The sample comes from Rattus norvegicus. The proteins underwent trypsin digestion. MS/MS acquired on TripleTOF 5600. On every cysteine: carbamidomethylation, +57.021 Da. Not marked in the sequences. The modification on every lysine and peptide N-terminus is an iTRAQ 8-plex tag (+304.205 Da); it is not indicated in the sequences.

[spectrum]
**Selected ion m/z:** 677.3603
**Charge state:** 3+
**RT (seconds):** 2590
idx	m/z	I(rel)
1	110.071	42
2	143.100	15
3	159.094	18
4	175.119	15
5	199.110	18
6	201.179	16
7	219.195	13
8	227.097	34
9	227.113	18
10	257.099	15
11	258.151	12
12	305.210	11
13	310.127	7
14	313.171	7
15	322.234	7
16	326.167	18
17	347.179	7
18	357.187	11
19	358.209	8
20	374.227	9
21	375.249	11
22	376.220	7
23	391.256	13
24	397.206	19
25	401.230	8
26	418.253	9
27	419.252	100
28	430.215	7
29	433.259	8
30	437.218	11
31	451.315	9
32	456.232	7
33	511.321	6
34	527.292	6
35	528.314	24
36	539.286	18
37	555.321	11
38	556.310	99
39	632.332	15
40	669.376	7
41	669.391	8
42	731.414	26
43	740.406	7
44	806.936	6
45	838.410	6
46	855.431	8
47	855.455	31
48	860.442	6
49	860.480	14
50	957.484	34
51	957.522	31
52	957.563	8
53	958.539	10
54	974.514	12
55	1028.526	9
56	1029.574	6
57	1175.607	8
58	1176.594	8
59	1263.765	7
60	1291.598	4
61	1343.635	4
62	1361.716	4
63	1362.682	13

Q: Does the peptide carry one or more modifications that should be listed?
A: No modification to report.

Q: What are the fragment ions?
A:
175.119 → y1
731.414 → y6
1175.607 → y10
419.252 → b1
556.310 → b2
669.391 → b3
855.455 → b5
258.151 → y2-H2O
358.209 → y3-NH3
539.286 → b2-NH3
391.256 → a1
528.314 → a2
326.167 → int. PEV
357.187 → int. VAW
397.206 → int. APEV
110.071 → immonium H
305.210 → intact tag

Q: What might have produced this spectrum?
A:
1. NHIADFAPEVAWVTR - 99%

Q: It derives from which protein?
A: Bifunctional glutamate/proline--tRNA ligase (Eprs1, A0A8I6GJ92), residues 1099 to 1113; the same sequence is also encoded elsewhere (other genes: 1).

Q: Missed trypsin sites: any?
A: No, none.

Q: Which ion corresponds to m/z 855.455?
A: The peak at m/z 855.455 comes from b5, that is, the first 5 residues (NHIAD), charge 1+.

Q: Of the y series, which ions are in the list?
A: y1, y6 and y10.